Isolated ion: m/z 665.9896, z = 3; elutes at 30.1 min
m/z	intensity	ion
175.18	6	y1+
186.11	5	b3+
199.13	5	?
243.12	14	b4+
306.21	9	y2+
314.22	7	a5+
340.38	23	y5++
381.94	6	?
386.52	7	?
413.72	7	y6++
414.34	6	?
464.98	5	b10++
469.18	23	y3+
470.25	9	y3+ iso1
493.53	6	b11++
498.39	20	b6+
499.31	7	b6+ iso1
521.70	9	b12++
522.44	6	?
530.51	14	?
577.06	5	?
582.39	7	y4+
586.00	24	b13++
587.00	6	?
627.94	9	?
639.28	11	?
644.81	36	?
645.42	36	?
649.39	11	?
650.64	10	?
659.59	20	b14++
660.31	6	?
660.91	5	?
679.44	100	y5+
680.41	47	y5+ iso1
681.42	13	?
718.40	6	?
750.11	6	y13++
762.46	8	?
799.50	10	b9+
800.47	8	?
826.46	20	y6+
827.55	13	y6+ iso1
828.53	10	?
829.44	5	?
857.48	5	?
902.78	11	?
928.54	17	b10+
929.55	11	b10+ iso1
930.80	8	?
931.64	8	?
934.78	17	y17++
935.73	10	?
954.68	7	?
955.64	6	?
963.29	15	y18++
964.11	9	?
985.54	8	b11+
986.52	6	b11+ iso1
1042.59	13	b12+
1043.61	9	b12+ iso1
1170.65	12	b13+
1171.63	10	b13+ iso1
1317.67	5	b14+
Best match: AGGGVRPGFEGGQM[Oxidation]PLYMR
Estimated confidence: firm
Chemical formula: C86H134N26O25S2
Matched intensity: 64%
Protein's organism: Ruminiclostridium cellulolyticum
Neutral mass: 1994.947 Da
Stretches of unproven order: V5-R6, P7-F9

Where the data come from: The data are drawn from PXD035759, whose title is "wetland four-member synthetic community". Proteolytic enzyme: trypsin. Fragment spectra were generated by HCD and measured on LTQ Orbitrap Elite. Expect fragment mass errors of up to 0.5 m/z.